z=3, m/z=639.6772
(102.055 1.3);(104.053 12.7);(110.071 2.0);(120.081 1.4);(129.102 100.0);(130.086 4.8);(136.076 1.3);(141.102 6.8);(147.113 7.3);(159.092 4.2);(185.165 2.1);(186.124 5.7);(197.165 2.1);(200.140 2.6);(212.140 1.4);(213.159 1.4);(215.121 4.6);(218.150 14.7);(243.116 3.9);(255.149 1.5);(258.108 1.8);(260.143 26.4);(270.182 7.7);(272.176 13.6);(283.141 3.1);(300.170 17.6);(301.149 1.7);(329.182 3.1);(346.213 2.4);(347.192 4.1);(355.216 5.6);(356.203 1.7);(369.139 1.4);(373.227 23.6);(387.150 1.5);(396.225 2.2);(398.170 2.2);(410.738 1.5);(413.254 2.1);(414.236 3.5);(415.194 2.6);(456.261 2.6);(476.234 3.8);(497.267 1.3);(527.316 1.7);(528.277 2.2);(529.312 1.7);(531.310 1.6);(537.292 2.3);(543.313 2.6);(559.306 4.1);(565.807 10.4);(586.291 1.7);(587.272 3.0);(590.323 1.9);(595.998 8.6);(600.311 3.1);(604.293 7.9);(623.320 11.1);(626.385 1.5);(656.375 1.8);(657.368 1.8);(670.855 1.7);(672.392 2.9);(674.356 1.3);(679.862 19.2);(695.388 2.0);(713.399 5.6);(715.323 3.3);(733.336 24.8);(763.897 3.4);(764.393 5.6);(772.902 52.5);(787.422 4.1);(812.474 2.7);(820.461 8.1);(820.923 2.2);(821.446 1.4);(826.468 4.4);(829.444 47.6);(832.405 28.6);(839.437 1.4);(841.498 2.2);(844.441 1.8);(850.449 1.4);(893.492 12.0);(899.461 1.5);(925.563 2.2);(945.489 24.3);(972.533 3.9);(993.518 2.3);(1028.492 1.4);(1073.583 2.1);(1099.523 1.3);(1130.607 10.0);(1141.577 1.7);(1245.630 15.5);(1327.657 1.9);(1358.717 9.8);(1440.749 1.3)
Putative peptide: MKIWLDGKLVEQEEAK
Estimated confidence: 0.99
PTMs: none | Calculated monoisotopic mass: 1916.0077 Da | Explained intensity: 85% | Bonds covered: 15 of 15 | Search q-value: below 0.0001 | Source protein: Branched-chain-amino-acid aminotransferase (ilvE, B2UQ25) | Position in protein: 1-16 | Organism: Akkermansia muciniphila | Precursor neutral mass: 1916.010 Da | Order taken from the database: none
What each peak is: 102.055 = imm E; 104.053 = imm M; 129.102 = y1-H2O; 130.086 = y1-NH3; 147.113 = y1; 159.092 = imm W; 185.165 = internal LV-CO; 186.124 = internal GK; 200.140 = y2-H2O; 213.159 = internal LV; 218.150 = y2; 243.116 = b2-NH3; 258.108 = internal EQ; 260.143 = b2; 272.176 = internal IW-CO; 300.170 = internal IW; 301.149 = internal DGK; 329.182 = y3-H2O; 347.192 = y3; 355.216 = b3-H2O; 356.203 = b3-NH3; 369.139 = internal EQE-H2O; 373.227 = b3; 387.150 = internal EQE; 413.254 = internal IWL; 414.236 = internal LDGK; 415.194 = internal WLD; 476.234 = y4; 531.310 = a4; 537.292 = y9++; 543.313 = b9++; 559.306 = b4; 565.807 = y10++; 587.272 = y5-NH3; 595.998 = y15+++; 604.293 = y5; 623.320 = y11++; 657.368 = b11++; 670.855 = y12-H2O++; 672.392 = b5; 679.862 = y12++; 715.323 = y6-H2O; 733.336 = y6; 763.897 = y13-H2O++; 764.393 = y13-NH3++; 772.902 = y13++; 787.422 = b6; 820.923 = y14-NH3++; 829.444 = y14++; 832.405 = y7; 844.441 = b7; 893.492 = y15++; 945.489 = y8; 972.533 = b8; 1073.583 = y9; 1130.607 = y10; 1245.630 = y11; 1358.717 = y12

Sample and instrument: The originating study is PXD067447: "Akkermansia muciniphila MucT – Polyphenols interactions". The sample was prepared from Akkermansia muciniphila ATCC BAA-835. Experimental condition: strain: MucT (ATCC BAA-835); material: cells; medium: basal medium; treatment: vehicle control; time: 12 h. Protein cleavage by trypsin. Run on Orbitrap Exploris 480, fragmented with HCD.